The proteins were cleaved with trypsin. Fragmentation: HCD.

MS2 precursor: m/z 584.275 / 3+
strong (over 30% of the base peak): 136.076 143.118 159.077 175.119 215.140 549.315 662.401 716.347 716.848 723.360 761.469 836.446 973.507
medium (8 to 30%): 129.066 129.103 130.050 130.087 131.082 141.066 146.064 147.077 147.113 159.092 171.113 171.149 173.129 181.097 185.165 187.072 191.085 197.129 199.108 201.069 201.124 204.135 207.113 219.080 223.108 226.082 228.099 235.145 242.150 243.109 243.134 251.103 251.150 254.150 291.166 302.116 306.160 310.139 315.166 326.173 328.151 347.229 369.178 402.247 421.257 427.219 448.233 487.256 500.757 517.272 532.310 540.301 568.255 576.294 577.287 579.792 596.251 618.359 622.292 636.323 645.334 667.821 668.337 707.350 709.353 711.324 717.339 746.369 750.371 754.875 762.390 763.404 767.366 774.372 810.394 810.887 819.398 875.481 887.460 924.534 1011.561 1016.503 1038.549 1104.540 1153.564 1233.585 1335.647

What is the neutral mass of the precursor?
1749.803 Da = 3 × (m/z − 1.00728).

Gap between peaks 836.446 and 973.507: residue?
The gap equals 137.061 and corresponds to histidine (H), which has a residue mass of 137.059.

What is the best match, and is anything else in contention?
MSTPTEMHIFQC(+57.02)IR - almost certain

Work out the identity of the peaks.
- y_1, 175.119
- y_3, 448.233
- y_4, 576.294
- y_5, 723.360
- y_6, 836.446
- y_7, 973.507
- y_7++, 487.256
- y_8, 1104.540
- y_9, 1233.585
- y_10++, 667.821
- y_11++, 716.347
- y_13++, 810.394
- b_2, 219.080
- y_11-H2O++, 707.350
- b_2-H2O, 201.069
- b_3-H2O, 302.116
- a_2, 191.085
- int(PTE-H2O), 310.139
- int(PTE), 328.151
- int(PTEMH), 596.251
- y_11++ M+1, 716.848
Likely co-fragmented peptide: LENQLHELEQDLNR/3 at m/z 584.30, with b_2 243.134, y_3 402.247, y_4 517.272, y_5 645.334, y_6 774.372, y_7 887.460, y_8 1016.503, y_9 1153.564